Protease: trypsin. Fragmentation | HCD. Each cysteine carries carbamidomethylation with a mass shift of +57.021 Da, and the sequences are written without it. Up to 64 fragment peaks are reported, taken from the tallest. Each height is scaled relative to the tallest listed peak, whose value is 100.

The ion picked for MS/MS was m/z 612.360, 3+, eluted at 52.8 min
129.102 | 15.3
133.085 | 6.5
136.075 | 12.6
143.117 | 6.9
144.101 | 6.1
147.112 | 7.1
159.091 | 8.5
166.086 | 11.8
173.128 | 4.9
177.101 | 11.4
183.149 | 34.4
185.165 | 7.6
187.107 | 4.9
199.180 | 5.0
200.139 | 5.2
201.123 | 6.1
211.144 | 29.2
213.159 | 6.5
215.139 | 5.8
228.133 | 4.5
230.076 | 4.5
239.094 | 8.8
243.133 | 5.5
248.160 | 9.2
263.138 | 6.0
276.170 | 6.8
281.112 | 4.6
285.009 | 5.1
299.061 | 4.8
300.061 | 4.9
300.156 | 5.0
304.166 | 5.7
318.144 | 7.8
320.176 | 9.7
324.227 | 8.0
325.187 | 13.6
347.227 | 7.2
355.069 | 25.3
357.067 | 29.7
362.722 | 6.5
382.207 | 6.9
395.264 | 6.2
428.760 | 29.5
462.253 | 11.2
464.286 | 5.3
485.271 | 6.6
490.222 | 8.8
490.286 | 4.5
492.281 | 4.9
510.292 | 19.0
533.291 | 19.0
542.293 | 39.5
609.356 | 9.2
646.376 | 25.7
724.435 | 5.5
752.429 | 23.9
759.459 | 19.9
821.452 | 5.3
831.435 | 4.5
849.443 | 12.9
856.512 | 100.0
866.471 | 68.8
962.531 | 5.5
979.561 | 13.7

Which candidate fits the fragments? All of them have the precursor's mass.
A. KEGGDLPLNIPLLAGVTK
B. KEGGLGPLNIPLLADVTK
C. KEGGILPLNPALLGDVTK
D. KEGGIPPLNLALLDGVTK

KEGGLGPLNIPLLADVTK, candidate B. Matched ions (b and y): 3 for A, 16 for B, 6 for C and 5 for D.

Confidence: 0.99
Annotated peaks: 129.102 [y1-H2O+], 147.112 [y1+], 173.128 [int(VT-CO)], 183.149 [int(PL-CO)], 200.139 [int(LN-CO)], 201.123 [int(VT)], 211.144 [int(PL)], 228.133 [int(LN)], 248.160 [y2+], 263.138 [b6-NH3++], 300.156 [int(LAD)], 320.176 [b7++], 324.227 [int(IPL)], 325.187 [int(PLN)], 347.227 [y3+], 382.207 [int(GPLN)], 395.264 [int(PLLA)], 428.760 [y8++], 462.253 [y4+], 485.271 [b5+], 490.286 [b10++], 510.292 [int(PLLAD)], 533.291 [y5+], 542.293 [b6+], 609.356 [int(PLLADV)], 646.376 [y6+], 724.435 [a8+], 752.429 [b8+], 759.459 [y7+], 849.443 [b9-NH3+], 856.512 [y8+], 866.471 [b9+], 962.531 [b10-NH3+], 979.561 [b10+]